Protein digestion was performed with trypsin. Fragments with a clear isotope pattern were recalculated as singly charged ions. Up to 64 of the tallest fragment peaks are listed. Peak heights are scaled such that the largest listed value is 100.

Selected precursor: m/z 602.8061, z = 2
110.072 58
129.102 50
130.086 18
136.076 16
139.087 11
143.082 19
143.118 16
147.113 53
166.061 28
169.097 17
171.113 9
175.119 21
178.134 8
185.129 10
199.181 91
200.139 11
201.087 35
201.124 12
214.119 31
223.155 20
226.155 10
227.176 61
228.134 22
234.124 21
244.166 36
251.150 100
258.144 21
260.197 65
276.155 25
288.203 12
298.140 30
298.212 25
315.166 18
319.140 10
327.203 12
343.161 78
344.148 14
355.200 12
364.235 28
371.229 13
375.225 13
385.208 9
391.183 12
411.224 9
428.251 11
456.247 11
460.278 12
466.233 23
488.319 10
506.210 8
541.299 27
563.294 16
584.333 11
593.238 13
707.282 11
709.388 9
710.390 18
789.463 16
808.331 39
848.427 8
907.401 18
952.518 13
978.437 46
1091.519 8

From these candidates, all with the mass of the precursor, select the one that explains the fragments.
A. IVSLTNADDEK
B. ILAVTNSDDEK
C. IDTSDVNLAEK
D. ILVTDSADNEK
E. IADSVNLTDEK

B fits best.

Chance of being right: 99%
Fragment ions:
- y1-H2O, 129.102
- y1-NH3, 130.086
- y1, 147.113
- a2, 199.181
- b2, 227.176
- y2-H2O, 258.144
- y2, 276.155
- b3, 298.212
- int VTN, 315.166
- y3, 391.183
- y4, 506.210
- y5, 593.238
- y6, 707.282
- y7, 808.331
- y8, 907.401
- y9, 978.437
- y10, 1091.519